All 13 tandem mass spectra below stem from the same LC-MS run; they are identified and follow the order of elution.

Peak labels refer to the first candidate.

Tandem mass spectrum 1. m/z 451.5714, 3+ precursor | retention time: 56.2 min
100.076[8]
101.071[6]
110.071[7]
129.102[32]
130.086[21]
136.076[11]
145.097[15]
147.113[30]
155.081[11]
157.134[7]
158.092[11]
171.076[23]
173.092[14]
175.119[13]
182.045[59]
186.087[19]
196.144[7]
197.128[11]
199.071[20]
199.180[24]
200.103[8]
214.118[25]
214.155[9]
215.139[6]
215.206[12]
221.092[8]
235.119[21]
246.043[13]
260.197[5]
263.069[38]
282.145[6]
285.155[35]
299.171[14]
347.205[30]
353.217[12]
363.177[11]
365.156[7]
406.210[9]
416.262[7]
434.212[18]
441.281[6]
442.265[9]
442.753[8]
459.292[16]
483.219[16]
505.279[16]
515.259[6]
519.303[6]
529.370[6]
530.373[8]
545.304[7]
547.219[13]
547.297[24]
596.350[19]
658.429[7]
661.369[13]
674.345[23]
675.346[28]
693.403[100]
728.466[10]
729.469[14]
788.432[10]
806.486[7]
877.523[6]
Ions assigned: 147.113 is y1, 260.197 is y2, 459.292 is y4, 596.350 is y5, 693.403 is y6, 347.205 is y6++, 806.486 is y7, 877.523 is y8, 263.069 is b2, 547.219 is b5, 129.102 is y1-H2O, 130.086 is y1-NH3, 441.281 is y4-H2O, 442.265 is y4-NH3, 199.071 is b2-CH4SO, 483.219 is b5-CH4SO, 285.155 is internal VNA, 299.171 is internal NAI, 363.177 is internal PHQ, 434.212 is internal PHQA, 547.297 is internal PHQAI, 101.071 is Q immonium, 110.071 is H immonium
Likeliest peptide: DM[Oxidation]VNAIPHQAIK
Posterior probability: 0.99
Modified residues: oxidation on M2 | Residues whose order the peaks leave open: D1-M2, V3-N4, Q9-A10

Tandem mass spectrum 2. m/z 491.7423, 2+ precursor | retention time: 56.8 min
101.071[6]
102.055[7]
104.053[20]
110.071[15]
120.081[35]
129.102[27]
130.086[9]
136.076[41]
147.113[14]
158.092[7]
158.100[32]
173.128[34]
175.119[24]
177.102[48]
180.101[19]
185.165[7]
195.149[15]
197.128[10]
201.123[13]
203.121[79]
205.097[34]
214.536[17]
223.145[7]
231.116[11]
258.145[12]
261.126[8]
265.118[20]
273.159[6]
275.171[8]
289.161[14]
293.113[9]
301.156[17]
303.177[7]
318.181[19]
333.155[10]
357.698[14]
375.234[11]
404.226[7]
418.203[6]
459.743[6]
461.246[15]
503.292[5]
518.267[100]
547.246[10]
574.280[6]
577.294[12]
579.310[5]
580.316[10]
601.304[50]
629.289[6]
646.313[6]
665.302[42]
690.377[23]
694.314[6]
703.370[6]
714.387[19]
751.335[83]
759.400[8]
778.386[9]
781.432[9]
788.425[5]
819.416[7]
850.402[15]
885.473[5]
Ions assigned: 175.119 is y1, 303.177 is y3, 404.226 is y4, 461.246 is y5, 518.267 is y6, 665.302 is y7, 333.155 is y7++, 778.386 is y8, 205.097 is b2, 318.181 is b3, 158.092 is y1-NH3, 601.304 is y7-CH4SO, 301.156 is y7-CH4SO++, 714.387 is y8-CH4SO, 177.102 is a2, 459.743 is precursor-CH4SO++, 104.053 is M immonium, 120.081 is F immonium
Likeliest peptide: GFLM[Oxidation]GGTAGR
Posterior probability: 0.99
Modified residues: oxidation on M4 | Residues whose order the peaks leave open: G1-F2, A8-G9

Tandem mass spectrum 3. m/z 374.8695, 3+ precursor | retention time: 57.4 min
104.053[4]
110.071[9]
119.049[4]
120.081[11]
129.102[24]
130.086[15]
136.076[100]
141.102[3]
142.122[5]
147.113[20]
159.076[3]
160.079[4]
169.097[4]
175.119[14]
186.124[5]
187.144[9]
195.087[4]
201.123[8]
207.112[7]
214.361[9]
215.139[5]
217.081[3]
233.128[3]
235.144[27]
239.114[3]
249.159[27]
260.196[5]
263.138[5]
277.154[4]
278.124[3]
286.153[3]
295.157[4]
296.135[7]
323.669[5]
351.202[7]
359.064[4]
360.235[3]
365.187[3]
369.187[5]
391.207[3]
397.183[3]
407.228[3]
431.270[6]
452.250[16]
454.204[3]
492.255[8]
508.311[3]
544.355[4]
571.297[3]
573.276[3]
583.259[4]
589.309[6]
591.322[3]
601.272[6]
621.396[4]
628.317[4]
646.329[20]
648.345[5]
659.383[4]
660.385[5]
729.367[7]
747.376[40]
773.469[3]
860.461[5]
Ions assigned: 147.113 is y1, 351.202 is y3, 452.250 is y4, 589.309 is y5, 295.157 is y5++, 646.329 is y6, 323.669 is y6++, 747.376 is y7, 860.461 is y8, 263.138 is b2, 129.102 is y1-H2O, 130.086 is y1-NH3, 277.154 is y2-NH3, 571.297 is y5-H2O, 286.153 is y5-H2O++, 628.317 is y6-H2O, 729.367 is y7-H2O, 365.187 is y7-H2O++, 235.144 is a2, 159.076 is internal TG, 187.144 is internal LT-CO, 195.087 is internal GH, 215.139 is internal LT, 239.114 is internal HT, 278.124 is internal TGH-H2O, 296.135 is internal TGH, 397.183 is internal TGHT, 110.071 is H immonium, 120.081 is F immonium, 136.076 is Y immonium
Likeliest peptide: VYLTGHTGFK
Posterior probability: 0.99
Modified residues: none | Residues whose order the peaks leave open: V1-Y2, G8-F9

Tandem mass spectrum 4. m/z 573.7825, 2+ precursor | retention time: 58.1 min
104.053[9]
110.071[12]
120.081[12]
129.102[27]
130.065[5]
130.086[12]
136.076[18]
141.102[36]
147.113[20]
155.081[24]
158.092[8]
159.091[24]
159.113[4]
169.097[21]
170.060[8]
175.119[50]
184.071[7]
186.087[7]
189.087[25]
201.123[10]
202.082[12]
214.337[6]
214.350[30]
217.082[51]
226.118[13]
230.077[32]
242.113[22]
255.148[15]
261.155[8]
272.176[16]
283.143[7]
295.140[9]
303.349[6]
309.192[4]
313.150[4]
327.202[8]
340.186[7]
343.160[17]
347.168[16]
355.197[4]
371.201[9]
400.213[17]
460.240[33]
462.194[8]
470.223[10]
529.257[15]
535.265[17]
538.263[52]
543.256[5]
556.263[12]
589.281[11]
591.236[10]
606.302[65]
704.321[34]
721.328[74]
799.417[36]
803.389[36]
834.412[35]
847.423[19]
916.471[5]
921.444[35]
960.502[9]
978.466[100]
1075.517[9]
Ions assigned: 175.119 is y1, 535.265 is y4, 606.302 is y5, 721.328 is y6, 834.412 is y7, 921.444 is y8, 978.466 is y9, 1075.517 is y10, 538.263 is y10++, 169.097 is b2, 226.118 is b3, 313.150 is b4, 158.092 is y1-NH3, 589.281 is y5-NH3, 529.257 is y10-H2O++, 295.140 is b4-H2O, 141.102 is a2, 155.081 is internal PG, 201.123 is internal SL, 242.113 is internal PGS, 355.197 is internal PGSL, 470.223 is internal PGSLD
Likeliest peptide: APGSLDASC[Carbamidomethyl]IR
Posterior probability: 0.99
Modified residues: carbamidomethylation on C9 | Residues whose order the peaks leave open: S8-I10

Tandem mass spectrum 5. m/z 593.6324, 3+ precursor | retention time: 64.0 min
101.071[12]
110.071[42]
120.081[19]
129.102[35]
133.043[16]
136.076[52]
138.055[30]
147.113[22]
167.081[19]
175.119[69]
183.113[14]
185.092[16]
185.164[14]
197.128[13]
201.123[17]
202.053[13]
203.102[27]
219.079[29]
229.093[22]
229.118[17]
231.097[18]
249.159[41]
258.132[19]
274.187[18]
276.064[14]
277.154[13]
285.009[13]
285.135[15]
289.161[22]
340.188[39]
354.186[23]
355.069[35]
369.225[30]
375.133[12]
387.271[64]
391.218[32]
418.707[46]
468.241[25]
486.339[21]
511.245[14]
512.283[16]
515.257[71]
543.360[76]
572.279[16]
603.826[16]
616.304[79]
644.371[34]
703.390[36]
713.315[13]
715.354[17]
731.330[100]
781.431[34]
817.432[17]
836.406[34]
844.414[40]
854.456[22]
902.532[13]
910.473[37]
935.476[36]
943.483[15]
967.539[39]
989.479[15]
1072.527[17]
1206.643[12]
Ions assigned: 175.119 is y1, 289.161 is y2, 515.257 is y4, 258.132 is y4++, 616.304 is y5, 731.330 is y6, 844.414 is y7, 943.483 is y8, 1072.527 is y9, 511.245 is b4, 354.186 is b6++, 836.406 is b7, 418.707 is b7++, 935.476 is b8, 468.241 is b8++, 713.315 is y6-H2O, 110.071 is H immonium
Likeliest peptide: KMHNPVEVIDTPENR
Posterior probability: 0.99
Modified residues: none | Residues whose order the peaks leave open: K1-N4, P5-V6, P12-E13

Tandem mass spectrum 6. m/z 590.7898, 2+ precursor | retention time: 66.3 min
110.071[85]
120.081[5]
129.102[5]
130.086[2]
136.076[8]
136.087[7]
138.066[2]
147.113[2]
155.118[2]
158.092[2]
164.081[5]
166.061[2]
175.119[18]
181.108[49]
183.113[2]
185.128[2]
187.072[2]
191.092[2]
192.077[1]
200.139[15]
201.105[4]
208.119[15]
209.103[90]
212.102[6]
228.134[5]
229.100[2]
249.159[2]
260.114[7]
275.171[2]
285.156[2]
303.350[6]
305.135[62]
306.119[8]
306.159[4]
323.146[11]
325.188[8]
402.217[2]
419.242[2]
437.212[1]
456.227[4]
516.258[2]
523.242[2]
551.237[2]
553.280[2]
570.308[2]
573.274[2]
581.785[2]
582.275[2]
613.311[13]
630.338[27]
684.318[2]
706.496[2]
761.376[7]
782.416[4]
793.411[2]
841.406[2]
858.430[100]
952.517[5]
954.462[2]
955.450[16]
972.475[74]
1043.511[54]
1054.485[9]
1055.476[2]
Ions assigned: 175.119 is y1, 306.159 is y2, 419.242 is y3, 630.338 is y5, 761.376 is y6, 858.430 is y7, 972.475 is y8, 1043.511 is y9, 209.103 is b2, 323.146 is b3, 551.237 is b5, 158.092 is y1-NH3, 402.217 is y3-NH3, 516.258 is y4-NH3, 613.311 is y5-NH3, 841.406 is y7-NH3, 955.450 is y8-NH3, 191.092 is b2-H2O, 305.135 is b3-H2O, 306.119 is b3-NH3, 181.108 is a2, 523.242 is a5, 581.785 is precursor-H2O++, 582.275 is precursor-NH3++, 200.139 is internal NL-CO, 201.105 is internal PM-CO, 212.102 is internal NP, 228.134 is internal NL, 229.100 is internal PM, 325.188 is internal PNL, 456.227 is internal MPNL, 553.280 is internal PMPNL, 684.318 is internal PMPNLM, 110.071 is H immonium
Likeliest peptide: HANPMPNLMR
Posterior probability: 0.99
Modified residues: none | Residues whose order the peaks leave open: P6-N7

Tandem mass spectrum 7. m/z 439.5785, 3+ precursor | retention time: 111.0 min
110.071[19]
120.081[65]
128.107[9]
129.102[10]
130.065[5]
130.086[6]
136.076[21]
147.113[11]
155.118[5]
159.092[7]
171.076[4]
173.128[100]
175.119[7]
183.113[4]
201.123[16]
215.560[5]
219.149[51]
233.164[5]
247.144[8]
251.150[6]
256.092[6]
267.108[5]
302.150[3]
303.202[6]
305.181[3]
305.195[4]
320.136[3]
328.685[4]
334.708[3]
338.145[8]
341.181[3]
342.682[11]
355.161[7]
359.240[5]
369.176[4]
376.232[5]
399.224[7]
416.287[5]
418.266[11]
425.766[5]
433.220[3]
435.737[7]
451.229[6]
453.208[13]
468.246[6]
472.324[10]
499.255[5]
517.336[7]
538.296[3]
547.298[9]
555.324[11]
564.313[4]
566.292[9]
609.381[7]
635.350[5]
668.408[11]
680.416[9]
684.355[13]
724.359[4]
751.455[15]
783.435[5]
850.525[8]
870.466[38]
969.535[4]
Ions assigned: 147.113 is y1, 305.181 is y3, 418.266 is y4, 555.324 is y5, 668.408 is y6, 334.708 is y6++, 783.435 is y7, 870.466 is y8, 435.737 is y8++, 969.535 is y9, 201.123 is b2, 129.102 is y1-H2O, 130.086 is y1-NH3, 538.296 is y5-NH3, 183.113 is b2-H2O, 173.128 is a2, 219.149 is internal FV-CO, 247.144 is internal FV, 251.150 is internal LH, 453.208 is internal SDLH, 110.071 is H immonium, 120.081 is F immonium
Likeliest peptide: SIFVSDLHLGTK
Posterior probability: 0.99
Modified residues: none | Residues whose order the peaks leave open: S1-I2, G10-T11
Apparently also in the isolation window: EHALLAYTLGVK, charge 3, m/z 438.92; its peaks: 267.108 is b2, 303.202 is y3, 338.145 is b3, 416.287 is y4, 451.229 is b4, 517.336 is y5, 564.313 is b5, 635.350 is b6

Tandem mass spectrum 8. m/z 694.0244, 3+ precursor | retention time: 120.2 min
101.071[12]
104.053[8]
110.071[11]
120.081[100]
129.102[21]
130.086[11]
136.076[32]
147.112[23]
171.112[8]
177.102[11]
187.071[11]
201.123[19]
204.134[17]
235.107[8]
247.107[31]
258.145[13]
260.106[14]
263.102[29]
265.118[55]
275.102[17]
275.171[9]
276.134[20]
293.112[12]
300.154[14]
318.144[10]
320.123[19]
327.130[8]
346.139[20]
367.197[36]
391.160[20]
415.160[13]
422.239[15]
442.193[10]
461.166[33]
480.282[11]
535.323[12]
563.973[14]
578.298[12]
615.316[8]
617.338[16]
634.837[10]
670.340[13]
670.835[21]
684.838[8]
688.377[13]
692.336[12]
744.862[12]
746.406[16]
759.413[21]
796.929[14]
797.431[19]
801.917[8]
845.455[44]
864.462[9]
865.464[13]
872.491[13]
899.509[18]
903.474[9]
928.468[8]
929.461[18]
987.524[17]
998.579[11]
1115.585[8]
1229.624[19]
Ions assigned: 147.112 is y1, 275.171 is y2, 422.239 is y3, 535.323 is y4, 899.509 is y8, 998.579 is y9, 746.406 is y14++, 796.929 is y15++, 845.455 is y16++, 670.340 is y19+++, 276.134 is b3, 391.160 is b4, 129.102 is y1-H2O, 130.086 is y1-NH3, 258.145 is y2-NH3, 101.071 is a2, 300.154 is internal ADL, 320.123 is internal GFD, 442.193 is internal PTGAD, 110.071 is H immonium, 120.081 is F immonium, 797.431 is y15++ isotope
Likeliest peptide: AGFDPTGADLHVGHAVLFQK
Posterior probability: 0.99
Modified residues: none | Residues whose order the peaks leave open: G2-F3, G7-H11, G13-V16

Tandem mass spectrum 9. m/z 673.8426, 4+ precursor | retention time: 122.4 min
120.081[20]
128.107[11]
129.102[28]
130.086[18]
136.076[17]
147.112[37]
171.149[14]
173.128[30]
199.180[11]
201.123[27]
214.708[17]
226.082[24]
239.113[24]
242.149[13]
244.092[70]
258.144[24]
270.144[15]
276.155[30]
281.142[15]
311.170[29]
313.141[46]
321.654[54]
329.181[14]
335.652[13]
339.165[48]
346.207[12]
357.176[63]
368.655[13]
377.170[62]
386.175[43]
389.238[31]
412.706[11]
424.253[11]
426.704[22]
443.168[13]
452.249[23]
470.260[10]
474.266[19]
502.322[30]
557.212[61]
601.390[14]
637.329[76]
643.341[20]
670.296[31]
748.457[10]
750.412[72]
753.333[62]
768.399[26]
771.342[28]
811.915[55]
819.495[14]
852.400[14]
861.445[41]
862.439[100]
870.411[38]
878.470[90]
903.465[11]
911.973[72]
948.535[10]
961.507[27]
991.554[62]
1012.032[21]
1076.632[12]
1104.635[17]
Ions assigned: 147.112 is y1, 276.155 is y2, 389.238 is y3, 502.322 is y4, 601.390 is y5, 748.457 is y6, 819.495 is y7, 948.535 is y8, 1076.632 is y9, 768.399 is y13++, 811.915 is y14++, 862.439 is y15++, 911.973 is y16++, 961.507 is y17++, 1012.032 is y18++, 239.113 is b2, 443.168 is b4, 557.212 is b5, 670.296 is b6, 335.652 is b6++, 771.342 is b7, 386.175 is b7++, 870.411 is b8, 129.102 is y1-H2O, 130.086 is y1-NH3, 258.144 is y2-H2O, 903.465 is y16-NH3++, 753.333 is b7-H2O, 377.170 is b7-H2O++, 852.400 is b8-H2O, 426.704 is b8-H2O++, 173.128 is internal TV-CO, 201.123 is internal TV, 226.082 is internal EN-H2O, 244.092 is internal EN, 311.170 is internal NIT-H2O, 329.181 is internal NIT, 120.081 is F immonium
Likeliest peptide: THGM[Oxidation]NITVVTSTENDKEAFVLLEK
Posterior probability: 0.99
Modified residues: oxidation on M4 | Residues whose order the peaks leave open: T1-H2, G3-M4, T12-D15

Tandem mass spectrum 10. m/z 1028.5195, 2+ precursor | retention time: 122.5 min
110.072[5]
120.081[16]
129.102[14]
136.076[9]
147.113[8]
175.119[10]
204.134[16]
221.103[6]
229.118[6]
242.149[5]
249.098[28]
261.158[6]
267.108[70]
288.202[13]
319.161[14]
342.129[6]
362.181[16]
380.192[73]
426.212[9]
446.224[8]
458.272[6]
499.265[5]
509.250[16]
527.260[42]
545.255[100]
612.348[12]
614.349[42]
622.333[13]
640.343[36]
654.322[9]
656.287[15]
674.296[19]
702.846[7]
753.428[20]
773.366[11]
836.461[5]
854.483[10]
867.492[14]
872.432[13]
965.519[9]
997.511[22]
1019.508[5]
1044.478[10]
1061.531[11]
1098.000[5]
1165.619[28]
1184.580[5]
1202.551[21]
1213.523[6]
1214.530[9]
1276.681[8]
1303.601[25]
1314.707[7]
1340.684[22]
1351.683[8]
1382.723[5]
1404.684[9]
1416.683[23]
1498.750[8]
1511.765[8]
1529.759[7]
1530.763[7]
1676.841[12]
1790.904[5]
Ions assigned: 147.113 is y1, 204.134 is y2, 319.161 is y3, 545.255 is y5, 674.296 is y6, 773.366 is y7, 872.432 is y8, 1044.478 is y10, 1202.551 is y12, 1303.601 is y13, 1416.683 is y14, 1529.759 is y15, 1676.841 is y16, 267.108 is b2, 380.192 is b3, 527.260 is b4, 640.343 is b5, 753.428 is b6, 854.483 is b7, 1382.723 is b13, 1511.765 is b14, 129.102 is y1-H2O, 656.287 is y6-H2O, 249.098 is b2-H2O, 362.181 is b3-H2O, 509.250 is b4-H2O, 622.333 is b5-H2O, 836.461 is b7-H2O, 499.265 is a4, 612.348 is a5, 1019.508 is precursor-H2O++, 229.118 is internal VE, 261.158 is internal IF, 342.129 is internal PED, 110.072 is H immonium, 120.081 is F immonium, 1530.763 is y15 isotope
Likeliest peptide: EHIFILTGTGDVVEPEDGK
Posterior probability: 0.99
Modified residues: none | Residues whose order the peaks leave open: E1-H2, G8-T9, G10-D11, P15-E16

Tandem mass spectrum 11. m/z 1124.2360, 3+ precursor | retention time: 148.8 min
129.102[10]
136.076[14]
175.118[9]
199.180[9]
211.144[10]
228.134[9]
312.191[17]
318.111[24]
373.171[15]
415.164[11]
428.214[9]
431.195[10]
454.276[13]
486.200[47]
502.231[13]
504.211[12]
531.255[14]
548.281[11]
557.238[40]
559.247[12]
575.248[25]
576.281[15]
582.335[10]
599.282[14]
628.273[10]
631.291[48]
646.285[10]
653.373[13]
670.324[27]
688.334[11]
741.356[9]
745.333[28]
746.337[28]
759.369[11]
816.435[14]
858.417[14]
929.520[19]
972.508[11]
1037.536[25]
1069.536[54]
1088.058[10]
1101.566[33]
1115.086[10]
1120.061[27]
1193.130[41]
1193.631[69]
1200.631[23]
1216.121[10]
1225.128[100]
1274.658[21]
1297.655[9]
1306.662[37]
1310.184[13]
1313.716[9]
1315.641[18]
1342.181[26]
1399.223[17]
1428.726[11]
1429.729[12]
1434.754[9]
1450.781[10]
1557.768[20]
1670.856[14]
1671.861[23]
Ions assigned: 454.276 is y4, 582.335 is y5, 653.373 is y6, 816.435 is y7, 929.520 is y8, 1101.566 is y10, 1200.631 is y11, 1313.716 is y12, 1450.781 is y13, 1069.536 is y19++, 1120.061 is y20++, 1225.128 is y22++, 1306.662 is y23++, 1342.181 is y24++, 373.171 is b4, 504.211 is b5, 575.248 is b6, 688.334 is b7, 759.369 is b8, 129.102 is y1-H2O, 1037.536 is y19-CH4SO++, 1088.058 is y20-CH4SO++, 1193.130 is y22-CH4SO++, 1216.121 is y22-H2O++, 1274.658 is y23-CH4SO++, 1297.655 is y23-H2O++, 1310.184 is y24-CH4SO++, 486.200 is b5-H2O, 557.238 is b6-H2O, 670.324 is b7-H2O, 741.356 is b8-H2O, 211.144 is internal PI, 312.191 is internal PIT, 318.111 is internal DMA, 431.195 is internal DMAI, 136.076 is Y immonium, 1193.631 is y22-CH4SO++ isotope
Likeliest peptide: ASVDMAIAYPITPQSEVM[Oxidation]HLVGDIYAQGHIK
Posterior probability: 0.99
Modified residues: oxidation on M18 | Residues whose order the peaks leave open: A1-D4, P10-I11, P13-M18, G22-D23, G28-K31

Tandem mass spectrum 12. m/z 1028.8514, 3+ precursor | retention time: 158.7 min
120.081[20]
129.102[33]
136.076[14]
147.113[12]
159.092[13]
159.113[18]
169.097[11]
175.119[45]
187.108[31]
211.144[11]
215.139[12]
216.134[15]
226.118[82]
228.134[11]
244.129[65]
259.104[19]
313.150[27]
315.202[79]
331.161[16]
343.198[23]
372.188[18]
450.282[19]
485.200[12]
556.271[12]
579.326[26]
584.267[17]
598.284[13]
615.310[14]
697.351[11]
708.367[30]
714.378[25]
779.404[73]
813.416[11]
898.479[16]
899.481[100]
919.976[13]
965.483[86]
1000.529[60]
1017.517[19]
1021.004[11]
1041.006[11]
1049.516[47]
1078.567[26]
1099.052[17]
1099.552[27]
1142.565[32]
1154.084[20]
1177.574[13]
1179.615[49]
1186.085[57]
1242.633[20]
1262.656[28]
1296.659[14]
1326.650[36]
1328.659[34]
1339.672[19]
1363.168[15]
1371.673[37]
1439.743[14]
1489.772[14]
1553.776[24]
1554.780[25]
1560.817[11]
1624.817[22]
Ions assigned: 175.119 is y1, 450.282 is y3, 579.326 is y4, 708.367 is y5, 779.404 is y6, 965.483 is y7, 1078.567 is y8, 1179.615 is y9, 1326.650 is y10, 1439.743 is y11, 1553.776 is y12, 1624.817 is y13, 919.976 is y15++, 1021.004 is y17++, 1049.516 is y18++, 1099.052 is y19++, 1142.565 is y20++, 1186.085 is y21++, 1242.633 is y22++, 1371.673 is y25++, 187.108 is b2, 244.129 is b3, 343.198 is b4, 714.378 is b8, 1262.656 is y10-CH4SO, 1489.772 is y12-CH4SO, 1560.817 is y13-CH4SO, 1017.517 is y18-CH4SO++, 1041.006 is y18-NH3++, 1154.084 is y21-CH4SO++, 1177.574 is y21-NH3++, 1339.672 is y25-CH4SO++, 1363.168 is y25-NH3++, 169.097 is b2-H2O, 226.118 is b3-H2O, 584.267 is b7-NH3, 697.351 is b8-NH3, 159.113 is a2, 216.134 is a3, 315.202 is a4, 215.139 is internal TL, 228.134 is internal NL, 259.104 is internal SGN, 331.161 is internal SGVS, 372.188 is internal SGNL, 120.081 is F immonium, 159.092 is W immonium, 1099.552 is y19++ isotope, 1554.780 is y12 isotope
Likeliest peptide: VSGVSGNLSSVGSDTLANLM[Oxidation]TLWAEEFKR
Posterior probability: 0.99
Modified residues: oxidation on M20 | Residues whose order the peaks leave open: V1-S2, S5-N7, S13-D14, T15-L16, F27-K28

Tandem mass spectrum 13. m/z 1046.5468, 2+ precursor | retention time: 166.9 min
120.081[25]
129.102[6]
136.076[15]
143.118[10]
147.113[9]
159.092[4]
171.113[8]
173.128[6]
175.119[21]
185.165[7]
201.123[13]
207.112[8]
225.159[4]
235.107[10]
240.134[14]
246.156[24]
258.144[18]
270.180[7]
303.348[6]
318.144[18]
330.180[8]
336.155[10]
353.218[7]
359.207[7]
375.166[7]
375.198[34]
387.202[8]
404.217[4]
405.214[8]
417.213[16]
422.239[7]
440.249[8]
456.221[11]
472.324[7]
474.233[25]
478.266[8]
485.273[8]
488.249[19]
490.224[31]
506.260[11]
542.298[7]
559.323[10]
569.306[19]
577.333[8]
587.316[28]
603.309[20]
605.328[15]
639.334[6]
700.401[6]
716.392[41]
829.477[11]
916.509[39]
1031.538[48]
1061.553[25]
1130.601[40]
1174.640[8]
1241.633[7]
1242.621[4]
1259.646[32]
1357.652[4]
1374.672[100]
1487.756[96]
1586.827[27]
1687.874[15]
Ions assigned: 175.119 is y1, 246.156 is y2, 375.198 is y3, 490.224 is y4, 603.309 is y5, 716.392 is y6, 829.477 is y7, 916.509 is y8, 1031.538 is y9, 1130.601 is y10, 1259.646 is y11, 1374.672 is y12, 1487.756 is y13, 1586.827 is y14, 506.260 is b5, 605.328 is b6, 1061.553 is b10, 1241.633 is y11-H2O, 1242.621 is y11-NH3, 1357.652 is y12-NH3, 417.213 is b4-H2O, 488.249 is b5-H2O, 587.316 is b6-H2O, 700.401 is b7-H2O, 478.266 is a5, 577.333 is a6, 143.118 is internal AV-CO, 171.113 is internal AV, 173.128 is internal LS-CO, 201.123 is internal LS, 207.112 is internal YA-CO, 235.107 is internal YA, 136.076 is Y immonium
Likeliest peptide: ALSYAVIDEVDSILIDEAR
Posterior probability: 0.99
Modified residues: none | Residues whose order the peaks leave open: A1-A5

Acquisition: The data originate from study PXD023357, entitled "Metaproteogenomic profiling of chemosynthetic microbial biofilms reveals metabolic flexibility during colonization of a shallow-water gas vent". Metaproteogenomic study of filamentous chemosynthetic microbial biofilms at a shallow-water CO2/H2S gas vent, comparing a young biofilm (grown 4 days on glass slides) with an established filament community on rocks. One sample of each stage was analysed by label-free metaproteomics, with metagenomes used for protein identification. Sample conditions: organism: microbial mat metagenome (Epsilon- and Gammaproteobacteria); material: filamentous microbial biofilm; setting: shallow-water marine gas vent, about 3 m depth; extract: total protein, Laemmli buffer and urea, in-gel trypsin digest; method: label-free nanoLC-MS/MS, C18, Q Exactive HF, data-dependent acquisition. The proteins were cleaved with trypsin.